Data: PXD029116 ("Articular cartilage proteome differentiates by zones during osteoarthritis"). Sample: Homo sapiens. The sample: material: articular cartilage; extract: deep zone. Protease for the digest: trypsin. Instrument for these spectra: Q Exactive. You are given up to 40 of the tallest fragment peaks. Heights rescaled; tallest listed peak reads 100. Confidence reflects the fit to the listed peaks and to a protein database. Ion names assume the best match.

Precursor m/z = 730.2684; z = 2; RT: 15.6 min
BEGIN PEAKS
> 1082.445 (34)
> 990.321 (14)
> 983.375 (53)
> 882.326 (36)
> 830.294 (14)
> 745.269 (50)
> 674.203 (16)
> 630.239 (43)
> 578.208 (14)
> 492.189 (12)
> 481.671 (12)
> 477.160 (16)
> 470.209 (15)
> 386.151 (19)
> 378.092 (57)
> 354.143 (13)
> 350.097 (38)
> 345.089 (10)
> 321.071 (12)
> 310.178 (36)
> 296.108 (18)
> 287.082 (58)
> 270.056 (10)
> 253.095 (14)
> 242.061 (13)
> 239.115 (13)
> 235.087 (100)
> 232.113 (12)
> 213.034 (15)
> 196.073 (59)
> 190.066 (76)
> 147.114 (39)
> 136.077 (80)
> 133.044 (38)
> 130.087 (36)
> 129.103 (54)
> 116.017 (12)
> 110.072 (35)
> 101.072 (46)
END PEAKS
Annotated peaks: 147.114 -> y1+; 310.178 -> y2+; 470.209 -> y3+; 630.239 -> y4+; 745.269 -> y5+; 882.326 -> y6+; 983.375 -> y7+; 492.189 -> y7++; 1082.445 -> y8+; 378.092 -> b2+; 477.160 -> b3+; 578.208 -> b4+; 830.294 -> b6+; 990.321 -> b7+; 129.103 -> y1-H2O+; 130.087 -> y1-NH3+; 190.066 -> a1+; 350.097 -> a2+; 239.115 -> internal TH; 253.095 -> internal HD; 321.071 -> internal C[+57.0215]C[+57.0215]; 354.143 -> internal THD; 110.072 -> Imm-H; 133.044 -> Imm-C(cam); 136.077 -> Imm-Y
Best hit: [+57.0215]-C[+57.0215]C[+57.0215]VTHDC[+57.0215]C[+57.0215]YK - probable
Modified residues: carbamidomethylation on the N-terminus, carbamidomethylation on C1, carbamidomethylation on C2, carbamidomethylation on C7 and carbamidomethylation on C8
Theoretical neutral mass: 1458.5149 Da
Precursor error: +5.1 ppm
Matched intensity: 68%
Bond coverage: 8 of 9
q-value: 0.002
Taxon: Homo sapiens